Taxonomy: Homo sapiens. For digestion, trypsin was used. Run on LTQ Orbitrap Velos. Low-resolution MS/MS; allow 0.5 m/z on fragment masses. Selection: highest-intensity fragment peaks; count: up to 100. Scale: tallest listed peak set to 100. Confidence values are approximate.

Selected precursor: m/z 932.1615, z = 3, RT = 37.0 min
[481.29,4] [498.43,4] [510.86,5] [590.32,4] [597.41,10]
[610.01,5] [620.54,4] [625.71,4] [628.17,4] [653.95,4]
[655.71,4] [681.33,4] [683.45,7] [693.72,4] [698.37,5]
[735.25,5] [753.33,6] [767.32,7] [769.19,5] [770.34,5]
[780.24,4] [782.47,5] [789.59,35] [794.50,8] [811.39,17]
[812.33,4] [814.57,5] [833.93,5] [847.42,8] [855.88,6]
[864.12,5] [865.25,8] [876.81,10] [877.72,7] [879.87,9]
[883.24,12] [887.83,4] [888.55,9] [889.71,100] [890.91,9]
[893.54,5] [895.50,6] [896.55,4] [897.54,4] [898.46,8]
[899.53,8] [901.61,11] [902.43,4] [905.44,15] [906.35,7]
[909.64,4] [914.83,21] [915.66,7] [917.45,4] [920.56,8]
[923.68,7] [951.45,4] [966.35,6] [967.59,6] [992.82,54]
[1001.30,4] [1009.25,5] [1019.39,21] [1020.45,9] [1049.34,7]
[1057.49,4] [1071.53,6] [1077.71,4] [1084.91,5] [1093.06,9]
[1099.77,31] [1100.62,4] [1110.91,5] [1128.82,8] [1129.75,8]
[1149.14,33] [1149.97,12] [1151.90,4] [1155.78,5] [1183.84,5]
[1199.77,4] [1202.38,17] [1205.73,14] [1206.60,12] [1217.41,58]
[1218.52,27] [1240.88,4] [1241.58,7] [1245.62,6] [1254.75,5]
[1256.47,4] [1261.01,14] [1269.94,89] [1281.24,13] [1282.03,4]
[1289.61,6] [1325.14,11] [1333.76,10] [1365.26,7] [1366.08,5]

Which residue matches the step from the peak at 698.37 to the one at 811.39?
Observed difference: 113.02. Matching residue: leucine or isoleucine (L/I). Residue mass: 113.08.

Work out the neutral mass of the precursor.
2793.463 Da, found by subtracting 1.00728 from the m/z and multiplying the difference by 3.

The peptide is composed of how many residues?
27 residues in total.

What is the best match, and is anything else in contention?
KKGAIVTISSGSC(+57.02)C(+57.02)KPTPQLAAFSASK - 99%

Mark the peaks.
1019.39 → y10
1217.41 → y12
876.81 → y16++
992.82 → y19++
1099.77 → y21++
1149.14 → y22++
1205.73 → y23++
1269.94 → y25++
1333.76 → y26++
889.71 → y26+++
597.41 → b6
698.37 → b7
811.39 → b8
898.46 → b9
1289.61 → b13
789.59 → b15++
888.55 → b17++
1093.06 → b21++
1202.38 → b23++
1281.24 → b25++
879.87 → b17-NH3++ or b17-H2O++
905.44 → y17++ or y9-NH3
812.33 → b8 isotope
1020.45 → y10 isotope
1218.52 → y12 isotope